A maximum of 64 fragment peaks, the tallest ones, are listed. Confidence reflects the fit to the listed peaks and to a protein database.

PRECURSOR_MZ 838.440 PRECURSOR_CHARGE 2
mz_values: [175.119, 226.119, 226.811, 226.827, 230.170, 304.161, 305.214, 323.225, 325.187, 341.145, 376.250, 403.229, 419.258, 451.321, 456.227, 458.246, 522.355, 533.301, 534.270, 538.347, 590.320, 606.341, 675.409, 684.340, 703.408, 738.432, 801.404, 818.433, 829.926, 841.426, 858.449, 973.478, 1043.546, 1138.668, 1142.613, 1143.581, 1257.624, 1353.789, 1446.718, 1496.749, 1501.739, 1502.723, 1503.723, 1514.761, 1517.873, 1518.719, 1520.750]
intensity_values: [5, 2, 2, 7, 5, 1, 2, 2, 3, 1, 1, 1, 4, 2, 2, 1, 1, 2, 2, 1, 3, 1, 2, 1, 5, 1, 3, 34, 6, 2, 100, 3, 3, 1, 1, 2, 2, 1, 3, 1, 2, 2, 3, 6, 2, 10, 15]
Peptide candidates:
- (+304.21)-NNGIDPQVMVER (confidence 99%)
Elemental formula: C64[13C]7H119N19[15N]2O23S
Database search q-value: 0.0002
Assigned peaks: 175.119 = y1; 226.119 = internal PQ; 304.161 = y2; 305.214 = cleaved tag; 325.187 = internal PQV; 341.145 = internal DPQ; 403.229 = y3; 419.258 = b1; 456.227 = internal PQVM; 458.246 = internal QVMV; 533.301 = b2; 534.270 = y4; 590.320 = b3; 675.409 = a4; 684.340 = internal PQVMVE; 703.408 = b4; 801.404 = b5-17; 818.433 = b5; 829.926 = precursor-17^2; 841.426 = y7-17; 858.449 = y7; 973.478 = y8; 1043.546 = b7; 1142.613 = b8; 1143.581 = y10; 1257.624 = y11

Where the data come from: Proteins were subjected to digestion with trypsin. Instrument used: Orbitrap Fusion Lumos.